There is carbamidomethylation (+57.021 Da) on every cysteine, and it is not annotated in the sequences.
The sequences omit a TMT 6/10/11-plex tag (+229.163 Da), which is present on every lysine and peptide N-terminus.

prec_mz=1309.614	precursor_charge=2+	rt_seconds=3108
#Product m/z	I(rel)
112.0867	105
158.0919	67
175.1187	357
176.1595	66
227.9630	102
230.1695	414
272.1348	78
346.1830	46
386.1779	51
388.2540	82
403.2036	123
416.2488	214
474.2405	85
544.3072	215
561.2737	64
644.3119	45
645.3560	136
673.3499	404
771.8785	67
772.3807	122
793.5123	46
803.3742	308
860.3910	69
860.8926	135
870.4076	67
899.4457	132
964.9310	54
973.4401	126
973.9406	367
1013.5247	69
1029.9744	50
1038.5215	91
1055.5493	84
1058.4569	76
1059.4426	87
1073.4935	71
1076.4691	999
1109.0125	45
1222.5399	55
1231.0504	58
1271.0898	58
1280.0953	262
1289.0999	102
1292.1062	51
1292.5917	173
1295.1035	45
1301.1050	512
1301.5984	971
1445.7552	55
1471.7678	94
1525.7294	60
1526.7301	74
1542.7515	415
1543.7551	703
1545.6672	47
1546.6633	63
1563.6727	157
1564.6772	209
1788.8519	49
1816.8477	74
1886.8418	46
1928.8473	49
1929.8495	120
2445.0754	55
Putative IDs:
1. WQEPERPAGFDGSEGGQSAGGNR: very strong
Mods: only the fixed ones | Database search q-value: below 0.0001 | Precursor neutral mass: 2617.213 Da
Marked peaks:
* 112.0867 = imm(R-NH3)
* 158.0919 = y1-NH3
* 175.1187 = y1
* 230.1695 = tag ion
* 272.1348 = y2-NH3
* 346.1830 = y3
* 386.1779 = y4-NH3
* 388.2540 = a1
* 403.2036 = y4
* 416.2488 = b1
* 474.2405 = y5
* 544.3072 = b2
* 561.2737 = y6
* 645.3560 = a3
* 673.3499 = b3
* 771.8785 = b11++
* 772.3807 = b11++ isotope
* 803.3742 = y9
* 860.3910 = y18++
* 860.8926 = y18++ isotope
* 899.4457 = b5
* 964.9310 = y20-NH3++
* 973.4401 = y20++
* 1038.5215 = b6-NH3
* 1055.5493 = b6
* 1058.4569 = y12-H2O
* 1059.4426 = y12-NH3
* 1076.4691 = y12
* 1301.1050 = precursor-NH3++
* 1301.5984 = precursor-NH3++ isotope
* 1525.7294 = b11-NH3
* 1526.7301 = b11-NH3 isotope
* 1542.7515 = b11
* 1543.7551 = b11 isotope
* 1545.6672 = y17-H2O
* 1546.6633 = y17-H2O isotope
* 1563.6727 = y17
* 1564.6772 = y17 isotope
* 1928.8473 = y20-NH3

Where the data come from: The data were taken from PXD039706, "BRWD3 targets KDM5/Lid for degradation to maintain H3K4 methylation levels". Origin (species): Drosophila melanogaster. The sample was digested using trypsin. The mass spectrometer used was Orbitrap Fusion, with HCD as the fragmentation method.